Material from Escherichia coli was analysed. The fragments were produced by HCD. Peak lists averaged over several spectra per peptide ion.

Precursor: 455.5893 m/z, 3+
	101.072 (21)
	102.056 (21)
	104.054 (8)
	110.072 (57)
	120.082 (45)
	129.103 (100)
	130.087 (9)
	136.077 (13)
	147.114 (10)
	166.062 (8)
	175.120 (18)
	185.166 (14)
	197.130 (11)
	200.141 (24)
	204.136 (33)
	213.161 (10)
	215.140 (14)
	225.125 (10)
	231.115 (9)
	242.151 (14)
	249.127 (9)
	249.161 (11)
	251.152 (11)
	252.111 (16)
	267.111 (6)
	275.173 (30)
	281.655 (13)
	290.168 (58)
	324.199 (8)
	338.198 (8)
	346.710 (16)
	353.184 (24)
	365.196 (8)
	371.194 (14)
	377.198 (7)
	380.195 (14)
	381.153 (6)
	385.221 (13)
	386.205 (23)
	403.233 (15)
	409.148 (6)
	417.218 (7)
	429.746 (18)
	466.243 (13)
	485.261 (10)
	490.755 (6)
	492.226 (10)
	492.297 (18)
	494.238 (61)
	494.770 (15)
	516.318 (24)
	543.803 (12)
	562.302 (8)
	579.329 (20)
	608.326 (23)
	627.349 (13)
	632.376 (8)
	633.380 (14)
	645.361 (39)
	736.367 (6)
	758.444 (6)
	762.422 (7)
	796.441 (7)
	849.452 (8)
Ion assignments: 204.136 [y2+], 275.173 [y3+], 403.233 [y4+], 516.318 [y5+], 645.361 [y6+], 758.444 [y7+], 380.195 [b3+], 494.238 [b4+], 849.452 [b7+], 385.221 [y4-H2O+], 386.205 [y4-NH3+], 627.349 [y6-H2O+], 225.125 [b2-H2O+], 215.140 [a2+], 466.243 [a4+], 353.184 [int(ELQ-H2O)], 365.196 [int(HNI)], 371.194 [int(ELQ)], 381.153 [int(EHN)], 101.072 [Q immonium], 102.056 [E immonium], 110.072 [H immonium]
Proposed peptides:
* LEHNIIELQAKG, probability 99%
PTMs: none; Formula: C60H101N17O19; Calculated mass: 1363.7460 Da; Intensity explained: 42%; Bond coverage: 8 of 11; Protein: Transcriptional regulator SlyA (slyA, P0A8W2); Position in protein: 133-144; Protein's organism: Escherichia coli; Order taken from the database: L1-H3, K11-G12